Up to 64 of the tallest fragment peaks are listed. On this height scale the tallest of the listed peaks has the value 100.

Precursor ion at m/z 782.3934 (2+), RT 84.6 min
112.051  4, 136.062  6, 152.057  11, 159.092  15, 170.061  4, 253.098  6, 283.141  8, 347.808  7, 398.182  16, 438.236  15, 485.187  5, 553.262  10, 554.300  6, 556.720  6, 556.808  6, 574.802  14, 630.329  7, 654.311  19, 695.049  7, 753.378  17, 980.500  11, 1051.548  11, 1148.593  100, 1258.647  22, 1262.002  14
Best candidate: WTQPANIVTN(+0.98)GAYK
Certainty: secure, 99%
Formula: C71H106N18O22
Mass error: -0.4 ppm
Intensity explained: 74%
Cleavages seen: 7 of 13
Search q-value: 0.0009
Precursor neutral mass: 1562.772 Da
Order not shown by the fragments: W1-Q3, N6-I7, G11-K14
Assigned peaks:
112.051  4 <none>, 136.062  6 <none>, 152.057  11 <none>, 159.092  15 <immonium W>, 170.061  4 <none>, 253.098  6 <none>, 283.141  8 <int PAN>, 347.808  7 <none>, 398.182  16 <b3-H2O>, 438.236  15 <y4>, 485.187  5 <none>, 553.262  10 <y5>, 554.300  6 <none>, 556.720  6 <none>, 556.808  6 <none>, 574.802  14 <y11(2+)>, 630.329  7 <none>, 654.311  19 <y6>, 695.049  7 <none>, 753.378  17 <y7>, 980.500  11 <y9>, 1051.548  11 <y10>, 1148.593  100 <y11>, 1258.647  22 <y12-H2O>, 1262.002  14 <none>

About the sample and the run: Derived from Salmonella enterica subsp. enterica serovar Typhimurium str. 14028S. Experimental condition: strain: 14028s (NCTC 12023); genotype: wild type; material: whole cell lysate; treatment: growth temperature 20 °C; medium: LB medium. The digesting enzyme was trypsin. The measurements were made on Q Exactive.